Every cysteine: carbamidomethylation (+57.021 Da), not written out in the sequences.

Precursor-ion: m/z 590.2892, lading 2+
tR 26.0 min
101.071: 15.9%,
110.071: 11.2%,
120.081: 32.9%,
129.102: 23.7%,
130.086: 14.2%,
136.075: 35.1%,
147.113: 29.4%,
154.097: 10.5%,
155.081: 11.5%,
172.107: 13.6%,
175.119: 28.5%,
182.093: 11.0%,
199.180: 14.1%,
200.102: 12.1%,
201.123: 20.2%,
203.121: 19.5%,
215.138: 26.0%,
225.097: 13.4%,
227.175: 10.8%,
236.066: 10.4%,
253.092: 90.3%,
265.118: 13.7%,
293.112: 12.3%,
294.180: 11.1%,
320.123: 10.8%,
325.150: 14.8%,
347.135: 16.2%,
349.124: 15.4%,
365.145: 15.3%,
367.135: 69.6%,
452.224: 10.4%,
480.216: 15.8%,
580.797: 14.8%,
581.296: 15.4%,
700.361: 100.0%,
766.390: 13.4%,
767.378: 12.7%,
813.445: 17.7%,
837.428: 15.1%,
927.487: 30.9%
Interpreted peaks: 175.119: y1 +R | 700.361: y6 | 813.445: y7 +I | 927.487: y8 +N | 253.092: b2 +DH | 367.135: b3 +N | 480.216: b4 +I | 349.124: b3-18 | 225.097: a2 | 452.224: a4 | 155.081: internal-PG | 110.071: H immonium
Candidate peptides:
1. DHNIPGELER	probable
Modifications: none; Calculated mass: 1178.5680 Da; Mass error: -3.5 ppm; Bonds covered: 4 of 9; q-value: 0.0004; Protein: Myosin-10 (MYH10, P35580); Position in protein: 207-216; Organism: Homo sapiens

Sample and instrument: Sample from Homo sapiens. The sample: strain: HEK293T; material: cell lysate; extract: anti-FLAG immunoprecipitate, 3×FLAG peptide eluate; time: 48 h after transfection. Proteins were proteolysed with trypsin. Instrument: Q Exactive HF; fragmentation: HCD.